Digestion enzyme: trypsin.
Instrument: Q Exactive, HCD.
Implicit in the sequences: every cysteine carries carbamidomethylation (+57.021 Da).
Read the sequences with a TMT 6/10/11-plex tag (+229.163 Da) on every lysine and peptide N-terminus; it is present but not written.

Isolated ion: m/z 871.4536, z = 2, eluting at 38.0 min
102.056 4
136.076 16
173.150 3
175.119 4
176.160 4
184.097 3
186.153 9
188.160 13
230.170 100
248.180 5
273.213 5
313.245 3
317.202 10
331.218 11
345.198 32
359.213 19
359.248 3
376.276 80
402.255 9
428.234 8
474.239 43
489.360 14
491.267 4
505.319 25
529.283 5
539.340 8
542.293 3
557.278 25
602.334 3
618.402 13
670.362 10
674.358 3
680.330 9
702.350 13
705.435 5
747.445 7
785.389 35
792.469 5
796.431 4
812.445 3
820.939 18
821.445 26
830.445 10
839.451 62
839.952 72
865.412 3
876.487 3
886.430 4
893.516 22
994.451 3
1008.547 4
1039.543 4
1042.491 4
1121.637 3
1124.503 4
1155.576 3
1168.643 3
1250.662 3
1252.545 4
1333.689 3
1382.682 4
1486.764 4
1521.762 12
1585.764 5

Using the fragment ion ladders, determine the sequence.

The precursor has m/z 871.4536 and charge 2+, which gives a neutral mass of 1740.893 Da.

With water plus a proton (19.018) as the starting point, the y ladder from the C-terminus reads:
y1 376.276: +357.258 = K(+229.16)
y2 505.319: +129.043 = E
y3 618.402: +113.083 = L/I
y4 705.435: +87.033 = S
y5 792.469: +87.034 = S
y6 893.516: +101.047 = T
y7 1008.547: +115.031 = D
y8 1121.637: +113.090 = L/I
y9 1250.662: +129.025 = E
Remainder from the last y ion to MH+: 491.24 = a gap (could be D + M(+15.99), or M + M, after taking off the terminal +229.16, in either order)

b ladder from the N-terminus, baseline proton = 1.007:
b1 345.198: +344.191 = D with the terminal +229.16
b? 1124.503: +779.305 = an open gap
Last b ion to MH+ minus water: 599.39 = an open gap

b 345.198 plus y 1250.662 differs from the neutral mass plus two protons by 147.05 = M(+15.99)

Matched peptide: DM(ox)ELDTSSIEK. Calculated mass: 1740.886 Da. The steps do not tell L from I, so the letters chosen there are not shown by the ladders.

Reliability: 99%
Peak labels:
376.276	y1
505.319	y2
618.402	y3
705.435	y4
792.469	y5
893.516	y6
1008.547	y7
1121.637	y8
1250.662	y9
345.198	b1
1124.503	b8
359.248	y1-NH3
876.487	y6-NH3
428.234	b2-CH4SO
557.278	b3-CH4SO
670.362	b4-CH4SO
785.389	b5-CH4SO
317.202	a1
839.451	precursor-CH4SO++
102.056	imm. E
230.170	tag ion
839.952	precursor-CH4SO++ iso1